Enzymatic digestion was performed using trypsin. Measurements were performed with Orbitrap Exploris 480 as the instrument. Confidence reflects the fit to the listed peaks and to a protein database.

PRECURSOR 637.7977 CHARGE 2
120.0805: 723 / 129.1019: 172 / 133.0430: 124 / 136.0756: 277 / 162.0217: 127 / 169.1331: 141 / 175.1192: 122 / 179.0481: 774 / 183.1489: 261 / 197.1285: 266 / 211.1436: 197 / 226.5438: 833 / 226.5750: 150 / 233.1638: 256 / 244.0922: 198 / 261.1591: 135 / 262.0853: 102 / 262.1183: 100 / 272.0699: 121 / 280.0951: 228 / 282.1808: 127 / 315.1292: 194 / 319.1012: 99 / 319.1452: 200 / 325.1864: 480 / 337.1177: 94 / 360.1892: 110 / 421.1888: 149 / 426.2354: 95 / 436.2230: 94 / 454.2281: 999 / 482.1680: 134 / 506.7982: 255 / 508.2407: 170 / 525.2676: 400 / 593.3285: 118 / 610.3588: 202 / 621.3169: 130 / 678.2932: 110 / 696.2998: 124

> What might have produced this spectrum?
IFNGFPVYGTC(+57.02) [99%]

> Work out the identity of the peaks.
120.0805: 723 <immonium F> / 129.1019: 172 <n/a> / 133.0430: 124 <immonium C(cam)> / 136.0756: 277 <immonium Y> / 162.0217: 127 <n/a> / 169.1331: 141 <n/a> / 175.1192: 122 <n/a> / 179.0481: 774 <y1+> / 183.1489: 261 <n/a> / 197.1285: 266 <n/a> / 211.1436: 197 <n/a> / 226.5438: 833 <n/a> / 226.5750: 150 <n/a> / 233.1638: 256 <a2+> / 244.0922: 198 <n/a> / 261.1591: 135 <b2+> / 262.0853: 102 <y2-H2O+> / 262.1183: 100 <n/a> / 272.0699: 121 <n/a> / 280.0951: 228 <y2+> / 282.1808: 127 <n/a> / 315.1292: 194 <n/a> / 319.1012: 99 <n/a> / 319.1452: 200 <n/a> / 325.1864: 480 <n/a> / 337.1177: 94 <y3+> / 360.1892: 110 <int. PVY> / 421.1888: 149 <n/a> / 426.2354: 95 <n/a> / 436.2230: 94 <n/a> / 454.2281: 999 <n/a> / 482.1680: 134 <y4-H2O+> / 506.7982: 255 <n/a> / 508.2407: 170 <n/a> / 525.2676: 400 <n/a> / 593.3285: 118 <n/a> / 610.3588: 202 <n/a> / 621.3169: 130 <n/a> / 678.2932: 110 <y6-H2O+> / 696.2998: 124 <y6+>

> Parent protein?
Pyridoxal 5'-phosphate synthase subunit PdxT (pdxT, H9UEX7), residues 68 to 78.

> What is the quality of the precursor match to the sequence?
The calculated m/z comes out at 637.7973, for an error of +0.6 ppm.

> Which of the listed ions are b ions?
b2.